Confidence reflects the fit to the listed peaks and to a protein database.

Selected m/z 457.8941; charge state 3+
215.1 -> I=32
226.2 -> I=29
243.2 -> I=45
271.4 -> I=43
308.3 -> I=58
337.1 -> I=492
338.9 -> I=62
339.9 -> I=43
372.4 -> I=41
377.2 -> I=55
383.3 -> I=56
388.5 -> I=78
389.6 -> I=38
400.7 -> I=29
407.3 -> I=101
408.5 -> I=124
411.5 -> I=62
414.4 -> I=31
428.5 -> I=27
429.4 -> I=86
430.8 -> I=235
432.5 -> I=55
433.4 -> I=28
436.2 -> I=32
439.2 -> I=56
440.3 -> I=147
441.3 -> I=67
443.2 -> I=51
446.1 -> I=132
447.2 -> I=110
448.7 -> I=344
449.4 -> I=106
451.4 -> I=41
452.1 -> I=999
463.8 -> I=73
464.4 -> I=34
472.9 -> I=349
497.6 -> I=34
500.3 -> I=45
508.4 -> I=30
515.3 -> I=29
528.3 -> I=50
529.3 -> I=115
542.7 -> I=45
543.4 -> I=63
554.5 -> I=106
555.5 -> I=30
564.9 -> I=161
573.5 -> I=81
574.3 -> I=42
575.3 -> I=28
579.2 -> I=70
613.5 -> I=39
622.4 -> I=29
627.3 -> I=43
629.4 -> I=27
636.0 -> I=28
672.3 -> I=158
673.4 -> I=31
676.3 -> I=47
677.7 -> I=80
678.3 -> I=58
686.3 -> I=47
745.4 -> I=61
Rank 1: QDALEHVM(+15.99)AVSR 0.99
Modifications: oxidation on M8
Molecular formula: C56H94N18O20S
Explained intensity: 31%
Protein's organism: Bemisia tabaci
Interpreted peaks: 579.2 y5, 678.3 y6, 408.5 y7++, 472.9 y8++, 564.9 y10++, 529.3 y9++ or a5, 452.1 precursor-H2O+++

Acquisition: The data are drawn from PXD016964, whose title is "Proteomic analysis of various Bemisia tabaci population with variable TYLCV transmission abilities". Sampled organism(s): Bemisia tabaci. Conditions of this sample: material: whole adult insects; medium: cotton seedlings. The digesting enzyme was trypsin. These spectra were measured on LTQ Orbitrap Velos. The fragment scans are low resolution (about ±0.5 m/z).